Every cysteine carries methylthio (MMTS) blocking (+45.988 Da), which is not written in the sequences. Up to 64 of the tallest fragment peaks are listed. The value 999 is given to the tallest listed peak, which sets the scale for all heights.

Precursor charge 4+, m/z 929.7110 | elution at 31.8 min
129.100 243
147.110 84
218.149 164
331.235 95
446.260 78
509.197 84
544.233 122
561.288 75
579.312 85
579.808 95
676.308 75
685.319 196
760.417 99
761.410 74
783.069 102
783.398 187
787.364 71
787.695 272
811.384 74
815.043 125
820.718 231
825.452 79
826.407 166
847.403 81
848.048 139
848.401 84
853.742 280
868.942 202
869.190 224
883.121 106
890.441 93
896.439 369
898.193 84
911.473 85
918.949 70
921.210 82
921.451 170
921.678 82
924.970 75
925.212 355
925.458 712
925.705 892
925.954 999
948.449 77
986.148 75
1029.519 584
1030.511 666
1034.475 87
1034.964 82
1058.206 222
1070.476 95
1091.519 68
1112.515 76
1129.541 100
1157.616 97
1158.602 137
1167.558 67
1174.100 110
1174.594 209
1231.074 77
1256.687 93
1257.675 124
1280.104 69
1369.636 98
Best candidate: EDGNKPGKEDGNKPGKEDGNGVHVVKPGDTVN[+0.9840]DIAK (prob. 0.75); or EDGNKPGKEDGNKPGKEDGN[+0.9840]GVHVVKPGDTVNDIAK (prob. 0.15)
Positional isomers that this scan does not fully resolve.
Species: Staphylococcus aureus
Peak annotations (best match):
129.100 243 unknown
147.110 84 y1
218.149 164 y2
331.235 95 y3
446.260 78 y4
509.197 84 unknown
544.233 122 b5
561.288 75 y5
579.312 85 unknown
579.808 95 y11^2
676.308 75 b13-18^2
685.319 196 b13^2
760.417 99 unknown
761.410 74 y7
783.069 102 y23^3
783.398 187 y23^3 isotope
787.364 71 b23^3
787.695 272 unknown
811.384 74 unknown
815.043 125 unknown
820.718 231 unknown
825.452 79 y16^2
826.407 166 b8
847.403 81 unknown
848.048 139 unknown
848.401 84 unknown
853.742 280 unknown
868.942 202 unknown
869.190 224 unknown
883.121 106 unknown
890.441 93 unknown
896.439 369 unknown
898.193 84 unknown
911.473 85 unknown
918.949 70 unknown
921.210 82 unknown
921.451 170 unknown
921.678 82 unknown
924.970 75 unknown
925.212 355 precursor-18^4
925.458 712 precursor-17^4
925.705 892 precursor-17^4 isotope
925.954 999 precursor-17^4 2nd isotope
948.449 77 b18^2
986.148 75 unknown
1029.519 584 unknown
1030.511 666 y10
1034.475 87 unknown
1034.964 82 unknown
1058.206 222 y31^3
1070.476 95 b10
1091.519 68 unknown
1112.515 76 unknown
1129.541 100 unknown
1157.616 97 unknown
1158.602 137 y11
1167.558 67 unknown
1174.100 110 y23^2
1174.594 209 y23^2 isotope
1231.074 77 unknown
1256.687 93 unknown
1257.675 124 y12
1280.104 69 unknown
1369.636 98 b13

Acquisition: The sample comes from Homo sapiens. Sample details: strain: MDA-MB-231; material: cell lysate; treatment: sodium hydrosulfide (NaHS); dose: 100 nM for 30 min; extract: anti-PKM2 immunoprecipitation. The proteins had been digested by trypsin. The spectra were recorded with HCD fragmentation.